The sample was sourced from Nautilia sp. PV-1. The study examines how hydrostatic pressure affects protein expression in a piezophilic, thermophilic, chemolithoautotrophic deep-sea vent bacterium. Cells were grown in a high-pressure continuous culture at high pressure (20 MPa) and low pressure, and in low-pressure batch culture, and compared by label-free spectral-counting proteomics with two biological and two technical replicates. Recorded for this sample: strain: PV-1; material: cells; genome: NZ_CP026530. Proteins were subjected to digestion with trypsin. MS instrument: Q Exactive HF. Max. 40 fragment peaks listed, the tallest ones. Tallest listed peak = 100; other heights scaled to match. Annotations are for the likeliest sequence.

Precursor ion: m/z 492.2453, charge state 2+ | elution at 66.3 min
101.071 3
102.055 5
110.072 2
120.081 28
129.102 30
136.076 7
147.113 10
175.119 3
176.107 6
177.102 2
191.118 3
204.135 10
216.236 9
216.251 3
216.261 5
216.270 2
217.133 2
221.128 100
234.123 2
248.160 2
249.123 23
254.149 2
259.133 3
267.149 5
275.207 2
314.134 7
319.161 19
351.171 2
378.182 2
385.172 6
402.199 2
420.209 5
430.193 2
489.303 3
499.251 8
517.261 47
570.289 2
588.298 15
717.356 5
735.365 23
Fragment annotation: immonium F at 120.081 | y1-H2O+ at 129.102 | y1+ at 147.113 | y2+ at 204.135 | a2+ at 221.128 | b2+ at 249.123 | y5++ at 259.133 | internal-PTD at 314.134 | y3+ at 319.161 | b3-H2O+ at 378.182 | internal-APTD at 385.172 | y4-H2O+ at 402.199 | y4+ at 420.209 | y5-H2O+ at 499.251 | y5+ at 517.261 | y6-H2O+ at 570.289 | y6+ at 588.298 | y7-H2O+ at 717.356 | y7+ at 735.365
Ranked matches:
* TFFAPTDGK, 99%
Modifications: none
Calculated mass: 982.4760 Da
Mass error: +0.1 ppm
Cleavages seen: 7 of 8
Protein match: Isocitrate dehydrogenase [NADP] (NAMH_1235, B9L5J0)
Position in protein: 425-433
Observed mass: 982.476 Da
Residues the ladder does not order: T1-F2